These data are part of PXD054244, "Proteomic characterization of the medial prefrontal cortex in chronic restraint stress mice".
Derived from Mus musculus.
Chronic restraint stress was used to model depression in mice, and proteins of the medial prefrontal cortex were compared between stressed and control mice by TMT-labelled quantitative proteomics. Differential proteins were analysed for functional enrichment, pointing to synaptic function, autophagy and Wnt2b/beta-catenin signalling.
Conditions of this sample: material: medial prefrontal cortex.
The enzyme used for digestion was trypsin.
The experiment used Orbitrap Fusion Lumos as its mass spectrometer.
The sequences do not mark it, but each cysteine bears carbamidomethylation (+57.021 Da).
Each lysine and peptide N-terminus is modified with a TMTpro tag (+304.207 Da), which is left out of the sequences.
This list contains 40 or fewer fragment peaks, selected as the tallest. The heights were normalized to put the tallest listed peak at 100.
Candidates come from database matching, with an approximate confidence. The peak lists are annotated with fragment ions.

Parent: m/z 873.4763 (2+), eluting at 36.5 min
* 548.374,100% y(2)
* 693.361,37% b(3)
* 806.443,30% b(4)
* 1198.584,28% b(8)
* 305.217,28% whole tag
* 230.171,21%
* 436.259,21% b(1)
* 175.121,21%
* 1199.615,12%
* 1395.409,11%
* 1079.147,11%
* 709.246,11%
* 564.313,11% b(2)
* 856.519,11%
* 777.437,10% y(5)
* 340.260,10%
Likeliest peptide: MQELYGGDPK (prob. 0.99)
Modifications: only the fixed ones | Mass error: +3.7 ppm | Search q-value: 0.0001 | Protein match: 17S U2 SnRNP complex component HTATSF1 (Htatsf1, Q8BGC0) | Location: 18-27 | Taxon: Mus musculus | Order not fixed by the main ion series: G6-D8, P9-K10